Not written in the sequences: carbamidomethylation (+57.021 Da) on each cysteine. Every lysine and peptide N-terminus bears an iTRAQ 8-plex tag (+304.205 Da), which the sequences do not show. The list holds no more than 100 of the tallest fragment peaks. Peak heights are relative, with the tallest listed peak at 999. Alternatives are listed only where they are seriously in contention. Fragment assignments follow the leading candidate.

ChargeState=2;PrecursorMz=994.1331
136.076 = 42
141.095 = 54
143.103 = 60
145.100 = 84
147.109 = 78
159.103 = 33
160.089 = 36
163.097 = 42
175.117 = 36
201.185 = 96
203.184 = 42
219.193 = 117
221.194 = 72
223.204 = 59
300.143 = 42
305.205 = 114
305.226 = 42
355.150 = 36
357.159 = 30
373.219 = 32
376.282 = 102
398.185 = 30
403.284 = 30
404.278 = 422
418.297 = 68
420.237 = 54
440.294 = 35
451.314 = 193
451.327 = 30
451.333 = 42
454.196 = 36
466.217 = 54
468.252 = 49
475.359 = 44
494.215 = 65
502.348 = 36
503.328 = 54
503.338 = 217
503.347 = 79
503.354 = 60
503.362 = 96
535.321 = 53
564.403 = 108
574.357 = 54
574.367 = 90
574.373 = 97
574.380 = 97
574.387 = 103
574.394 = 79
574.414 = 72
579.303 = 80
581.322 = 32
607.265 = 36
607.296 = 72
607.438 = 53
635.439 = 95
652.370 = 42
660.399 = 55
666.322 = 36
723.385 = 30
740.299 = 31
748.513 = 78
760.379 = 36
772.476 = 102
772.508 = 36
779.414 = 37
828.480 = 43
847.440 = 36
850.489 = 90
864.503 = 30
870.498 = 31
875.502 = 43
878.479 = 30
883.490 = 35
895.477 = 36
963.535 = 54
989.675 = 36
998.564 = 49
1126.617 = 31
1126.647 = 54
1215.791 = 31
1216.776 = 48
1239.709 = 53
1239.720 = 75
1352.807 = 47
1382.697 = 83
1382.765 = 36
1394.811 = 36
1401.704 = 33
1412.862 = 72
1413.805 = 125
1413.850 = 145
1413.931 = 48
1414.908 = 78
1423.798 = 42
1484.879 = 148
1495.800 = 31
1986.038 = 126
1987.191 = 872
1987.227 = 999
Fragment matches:
  451.31 y(1)
  564.40 y(2)
  635.44 y(3)
  748.51 y(4)
  989.68 y(6)
  1413.85 y(10)
  1484.88 y(11)
  404.28 b(1)
  503.35 b(2)
  574.39 b(3)
  772.48 b(5)
  998.56 b(7)
  1126.65 b(8)
  1239.72 b(9)
  1352.81 b(10)
  376.28 a(1)
  475.36 a(2)
  1987.23 p
Likeliest peptide: VVAPTPEQIIAIK [near certain]
Mods: only the fixed ones | Share of listed intensity explained: 35% | Bonds covered: 10 of 12 | Precursor neutral mass: 1986.252 Da | Residues the ladder does not order: P4-T5, P6-E7

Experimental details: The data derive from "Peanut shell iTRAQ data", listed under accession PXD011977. Origin (species): Arachis hypogaea. Digestion was done with trypsin. Instrument of acquisition: TripleTOF 5600.